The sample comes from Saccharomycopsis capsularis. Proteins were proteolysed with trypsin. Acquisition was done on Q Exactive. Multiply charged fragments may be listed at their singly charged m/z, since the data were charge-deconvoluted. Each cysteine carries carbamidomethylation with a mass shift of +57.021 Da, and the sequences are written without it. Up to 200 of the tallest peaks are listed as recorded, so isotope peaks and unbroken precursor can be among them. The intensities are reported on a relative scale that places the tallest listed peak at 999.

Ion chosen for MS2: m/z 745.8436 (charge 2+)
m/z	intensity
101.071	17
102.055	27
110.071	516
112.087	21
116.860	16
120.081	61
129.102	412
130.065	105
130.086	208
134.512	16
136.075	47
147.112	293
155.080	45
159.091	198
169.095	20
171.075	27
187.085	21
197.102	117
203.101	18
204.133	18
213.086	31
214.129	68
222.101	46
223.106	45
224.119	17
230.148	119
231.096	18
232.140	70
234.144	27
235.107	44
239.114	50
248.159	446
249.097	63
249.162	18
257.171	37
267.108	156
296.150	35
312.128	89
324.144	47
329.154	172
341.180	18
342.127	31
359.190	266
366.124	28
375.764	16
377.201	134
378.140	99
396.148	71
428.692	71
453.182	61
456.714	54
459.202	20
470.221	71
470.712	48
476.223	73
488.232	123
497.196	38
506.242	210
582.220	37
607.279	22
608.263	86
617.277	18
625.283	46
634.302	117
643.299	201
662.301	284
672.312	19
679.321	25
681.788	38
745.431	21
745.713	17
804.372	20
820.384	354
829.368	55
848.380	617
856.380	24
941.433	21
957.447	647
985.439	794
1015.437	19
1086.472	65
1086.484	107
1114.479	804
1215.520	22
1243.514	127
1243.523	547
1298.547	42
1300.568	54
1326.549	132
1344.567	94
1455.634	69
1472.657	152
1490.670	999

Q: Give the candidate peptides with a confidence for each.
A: GRDFWWHEETK - 99%

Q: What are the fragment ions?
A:
* 1490.670 = precursor
* 1114.479 = b(8)
* 985.439 = b(7)
* 957.447 = a(7)
* 848.380 = b(6)
* 1243.523 = b(9)
* 110.071 = immonium H
* 248.159 = y(2)
* 129.102 = y(1)-H2O
* 820.384 = a(6)
* 147.112 = y(1)
* 662.301 = b(5)
* 359.190 = y(3)-H2O
* 506.242 = y(4)
* 130.086 = y(1)-NH3
* 643.299 = y(5)
* 159.091 = immonium W
* 329.154 = b(3)
* 267.108 = internal HE
* 377.201 = y(3)
* 1326.549 = b(10)-H2O
* 488.232 = y(4)-H2O
* 230.148 = y(2)-H2O
* 634.302 = a(5)
* 197.102 = b(2)-NH3
* 1086.484 = a(8)
* 378.140 = internal HEE-H2O
* 1344.567 = b(10)
* 312.128 = b(3)-NH3
* 476.223 = b(4)
* 396.148 = internal HEE
* 214.129 = b(2)
* 249.097 = internal HE-H2O
* 453.182 = internal WHE
* 120.081 = immonium F
* 239.114 = internal HE-CO
* 324.144 = internal WH
* 497.196 = internal HEET
* 296.150 = internal WH-CO
* 213.086 = internal ET-H2O
* 102.055 = immonium E
* 1215.520 = a(9)
* 112.087 = immonium R-NH3
* 231.096 = internal ET
* 249.162 = y(2) isotope
* 203.101 = internal ET-CO

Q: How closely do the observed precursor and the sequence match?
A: Since the calculated m/z is 745.8442, the error works out to -0.8 ppm.

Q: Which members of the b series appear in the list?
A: b2, b3, b4, b5, b6, b7, b8, b9 and b10.